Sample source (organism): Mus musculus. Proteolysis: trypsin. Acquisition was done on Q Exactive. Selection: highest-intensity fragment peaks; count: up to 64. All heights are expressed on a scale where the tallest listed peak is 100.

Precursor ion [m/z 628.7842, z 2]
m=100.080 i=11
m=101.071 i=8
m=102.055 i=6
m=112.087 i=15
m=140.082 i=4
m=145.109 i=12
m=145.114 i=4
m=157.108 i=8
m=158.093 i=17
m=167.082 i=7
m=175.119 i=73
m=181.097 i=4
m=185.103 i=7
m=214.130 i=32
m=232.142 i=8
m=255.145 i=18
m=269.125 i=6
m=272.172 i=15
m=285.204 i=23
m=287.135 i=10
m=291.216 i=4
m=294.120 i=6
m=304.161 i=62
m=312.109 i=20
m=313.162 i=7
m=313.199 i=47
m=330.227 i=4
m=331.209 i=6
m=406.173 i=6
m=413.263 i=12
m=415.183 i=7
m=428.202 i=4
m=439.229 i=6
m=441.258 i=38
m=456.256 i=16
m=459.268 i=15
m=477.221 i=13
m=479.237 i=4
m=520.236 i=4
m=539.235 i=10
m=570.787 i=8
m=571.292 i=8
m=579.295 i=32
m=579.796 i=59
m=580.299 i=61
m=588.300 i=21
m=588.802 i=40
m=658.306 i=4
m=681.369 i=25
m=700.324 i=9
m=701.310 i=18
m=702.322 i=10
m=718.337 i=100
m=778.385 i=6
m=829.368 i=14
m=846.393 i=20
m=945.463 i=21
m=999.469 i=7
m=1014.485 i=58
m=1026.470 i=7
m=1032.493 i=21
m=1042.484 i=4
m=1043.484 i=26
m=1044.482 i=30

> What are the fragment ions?
175.119 -> y1 +R, 304.161 -> y2 +E, 520.236 -> y4 +SE, 718.337 -> y6 +PT, 846.393 -> y7 +Q, 945.463 -> y8 +V, 312.109 -> b1 +(itraq4)-S(ph), 539.235 -> b3 +VQ, 157.108 -> y1-H2O, 158.093 -> y1-NH3, 287.135 -> y2-NH3, 700.324 -> y6-H2O, 701.310 -> y6-NH3, 829.368 -> y7-NH3, 313.199 -> b2-H3PO4, 441.258 -> b3-H3PO4, 579.796 -> parent-H3PO4²⁺, 415.183 -> int PTSE, 101.071 -> imm. Q, 102.055 -> imm. E, 112.087 -> imm. R-NH3, 145.109 -> whole tag, 580.299 -> parent-H3PO4²⁺+i

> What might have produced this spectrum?
(itraq4)-S(ph)VQPTSEER [high, 99%]